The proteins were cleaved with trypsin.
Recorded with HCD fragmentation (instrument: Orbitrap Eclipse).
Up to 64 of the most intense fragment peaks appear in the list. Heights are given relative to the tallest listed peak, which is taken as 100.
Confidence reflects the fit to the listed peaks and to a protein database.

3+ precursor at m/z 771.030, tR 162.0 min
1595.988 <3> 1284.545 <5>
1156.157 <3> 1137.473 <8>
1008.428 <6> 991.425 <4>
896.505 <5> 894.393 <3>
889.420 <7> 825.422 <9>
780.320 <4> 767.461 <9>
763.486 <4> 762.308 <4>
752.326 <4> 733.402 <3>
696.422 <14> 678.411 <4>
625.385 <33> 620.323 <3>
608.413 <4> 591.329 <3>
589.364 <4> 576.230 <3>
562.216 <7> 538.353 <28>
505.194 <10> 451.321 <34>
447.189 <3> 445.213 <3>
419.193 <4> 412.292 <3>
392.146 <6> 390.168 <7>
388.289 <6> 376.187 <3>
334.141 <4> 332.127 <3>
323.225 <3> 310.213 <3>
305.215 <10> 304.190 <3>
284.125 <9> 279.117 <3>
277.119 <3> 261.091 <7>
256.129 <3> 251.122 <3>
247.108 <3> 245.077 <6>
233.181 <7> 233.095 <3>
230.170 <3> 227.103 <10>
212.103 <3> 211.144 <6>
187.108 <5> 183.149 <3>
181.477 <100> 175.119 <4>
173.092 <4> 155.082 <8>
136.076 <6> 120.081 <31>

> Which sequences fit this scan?
#1 GPEYDAFLDEFMEAASSK[+304.2071] (0.99)

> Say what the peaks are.
y1+ = 451.321; y2+ = 538.353; y3+ = 625.385; y4+ = 696.422; y5+ = 767.461; y6+ = 896.505; b2+ = 155.082; b3+ = 284.125; b4+ = 447.189; b5+ = 562.216; b7+ = 780.320; b9+ = 1008.428; b10+ = 1137.473; b11+ = 1284.545; y3-H2O++ = 304.190; y4-H2O+ = 678.411; b7-H2O+ = 762.308; a3+ = 256.129; a4+ = 419.193; a7+ = 752.326; internal-PE = 227.103; internal-ME-CO = 233.095; internal-DE = 245.077; internal-FM-CO = 251.122; internal-ME = 261.091; internal-EF = 277.119; internal-FM = 279.117; internal-MEA = 332.127; internal-DAF = 334.141; internal-FLD = 376.187; internal-PEY = 390.168; internal-DEF = 392.146; internal-PEYD = 505.194; internal-PEYDA = 576.230; immonium F = 120.081; immonium Y = 136.076; cleaved tag = 305.215